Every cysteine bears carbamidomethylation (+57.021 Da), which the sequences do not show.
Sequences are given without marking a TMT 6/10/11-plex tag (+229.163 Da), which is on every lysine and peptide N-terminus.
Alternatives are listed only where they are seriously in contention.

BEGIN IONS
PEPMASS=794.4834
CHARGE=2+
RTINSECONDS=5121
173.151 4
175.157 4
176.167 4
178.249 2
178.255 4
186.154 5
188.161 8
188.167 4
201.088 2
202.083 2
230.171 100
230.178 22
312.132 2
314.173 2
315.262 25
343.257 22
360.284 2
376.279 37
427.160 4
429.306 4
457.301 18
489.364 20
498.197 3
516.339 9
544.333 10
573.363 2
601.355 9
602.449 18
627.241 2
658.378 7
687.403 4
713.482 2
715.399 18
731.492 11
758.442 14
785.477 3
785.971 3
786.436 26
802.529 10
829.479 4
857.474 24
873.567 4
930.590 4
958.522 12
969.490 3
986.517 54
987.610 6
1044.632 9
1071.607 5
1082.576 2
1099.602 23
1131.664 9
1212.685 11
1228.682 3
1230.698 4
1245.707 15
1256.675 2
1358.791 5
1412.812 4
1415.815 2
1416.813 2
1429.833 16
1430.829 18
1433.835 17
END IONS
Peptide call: INSGGGAAELLK (prob. 0.99)
Chemical formula: C64[13C]8H124N16[15N]2O21; Calculated mass: 1586.9398 Da; Precursor error: +7.9 ppm; Matched intensity: 80%; Protein's organism: Desulfitobacterium hafniense; Specificity: one end was not made by the enzyme; Stretches of unproven order: none
Ion assignments:
* 376.279 = y1
* 489.364 = y2
* 602.449 = y3
* 731.492 = y4
* 802.529 = y5
* 873.567 = y6
* 930.590 = y7
* 987.610 = y8
* 1044.632 = y9
* 1131.664 = y10
* 1245.707 = y11
* 343.257 = b1
* 457.301 = b2
* 544.333 = b3
* 601.355 = b4
* 658.378 = b5
* 715.399 = b6
* 786.436 = b7
* 857.474 = b8
* 986.517 = b9
* 1099.602 = b10
* 1212.685 = b11
* 713.482 = y4-H2O
* 1228.682 = y11-NH3
* 969.490 = b9-NH3
* 1082.576 = b10-NH3
* 315.262 = a1
* 429.306 = a2
* 516.339 = a3
* 573.363 = a4
* 687.403 = a6
* 758.442 = a7
* 829.479 = a8
* 958.522 = a9
* 1071.607 = a10
* 785.477 = precursor-H2O++
* 785.971 = precursor-NH3++
* 201.088 = internal-AE
* 202.083 = internal-NS
* 314.173 = internal-AEL
* 230.171 = whole tag

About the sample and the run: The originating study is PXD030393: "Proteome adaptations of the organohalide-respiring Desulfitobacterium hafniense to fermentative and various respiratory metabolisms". The biological material was derived from Desulfitobacterium hafniense DCB-2. Sample details: strain: DCB-2; material: cells; extract: OFF-Gel peptide fraction; fraction: 07. The digestion used trypsin. The peptide ions were fragmented by HCD; the mass spectrometer was Orbitrap Fusion Lumos.